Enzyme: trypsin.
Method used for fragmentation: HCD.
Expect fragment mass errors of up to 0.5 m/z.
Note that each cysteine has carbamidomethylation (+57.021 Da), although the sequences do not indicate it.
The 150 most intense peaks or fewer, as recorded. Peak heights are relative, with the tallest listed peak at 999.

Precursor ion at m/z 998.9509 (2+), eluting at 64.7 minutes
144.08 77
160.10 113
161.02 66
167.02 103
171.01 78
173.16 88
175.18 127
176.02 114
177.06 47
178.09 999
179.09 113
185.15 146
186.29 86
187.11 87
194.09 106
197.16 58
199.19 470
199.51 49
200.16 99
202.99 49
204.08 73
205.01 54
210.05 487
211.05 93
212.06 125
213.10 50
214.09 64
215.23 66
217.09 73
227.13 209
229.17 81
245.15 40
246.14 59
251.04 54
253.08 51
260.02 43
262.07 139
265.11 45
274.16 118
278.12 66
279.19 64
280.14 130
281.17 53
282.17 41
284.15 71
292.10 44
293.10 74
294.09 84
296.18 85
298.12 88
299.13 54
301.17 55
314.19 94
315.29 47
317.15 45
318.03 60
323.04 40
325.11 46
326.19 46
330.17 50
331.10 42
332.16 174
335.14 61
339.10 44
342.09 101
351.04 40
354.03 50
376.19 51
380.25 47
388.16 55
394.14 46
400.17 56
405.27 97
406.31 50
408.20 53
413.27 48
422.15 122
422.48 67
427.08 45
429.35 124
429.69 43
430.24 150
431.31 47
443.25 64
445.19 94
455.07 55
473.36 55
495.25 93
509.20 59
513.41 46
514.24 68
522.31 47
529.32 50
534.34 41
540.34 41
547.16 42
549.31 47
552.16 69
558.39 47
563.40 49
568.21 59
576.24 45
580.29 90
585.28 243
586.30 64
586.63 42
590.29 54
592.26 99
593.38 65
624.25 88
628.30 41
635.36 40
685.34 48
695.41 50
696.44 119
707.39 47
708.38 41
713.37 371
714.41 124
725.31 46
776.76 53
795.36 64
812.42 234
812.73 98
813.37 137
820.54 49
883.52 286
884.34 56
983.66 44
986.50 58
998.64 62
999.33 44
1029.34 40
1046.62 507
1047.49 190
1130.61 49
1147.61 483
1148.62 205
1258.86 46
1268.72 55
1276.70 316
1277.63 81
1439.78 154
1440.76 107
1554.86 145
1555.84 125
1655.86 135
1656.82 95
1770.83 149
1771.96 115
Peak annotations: 175.18 = y(1)+, 422.15 = y(3)+, 585.28 = y(4)+, 713.37 = y(5)+, 812.42 = y(6)+, 883.52 = y(7)+, 1046.62 = y(8)+, 1147.61 = y(9)+, 1276.70 = y(10)+, 1439.78 = y(11)+, 1554.86 = y(12)+, 1655.86 = y(13)+, 1770.83 = y(14)+, 227.13 = b(2)+, 443.25 = b(4)+, 558.39 = b(5)+, 405.27 = y(3)-NH3+, 695.41 = y(5)-H2O+, 696.44 = y(5)-NH3+, 1130.61 = y(9)-NH3+, 540.34 = b(5)-H2O+, 199.19 = a(2)+, 314.19 = a(3)+, 586.30 = y(4)+ isotope, 714.41 = y(5)+ isotope, 884.34 = y(7)+ isotope, 1047.49 = y(8)+ isotope, 1148.62 = y(9)+ isotope, 1277.63 = y(10)+ isotope, 1440.76 = y(11)+ isotope, 1555.84 = y(12)+ isotope, 1656.82 = y(13)+ isotope, 1771.96 = y(14)+ isotope
Call: IIDTDYETYAVQYSCR, probability 99%
Mods: only the fixed ones | Molecular formula: C87H129N21O31S | Monoisotopic mass: 1995.8884 Da | Cleavages seen: 13 of 15 | Order taken from the database: S14-C15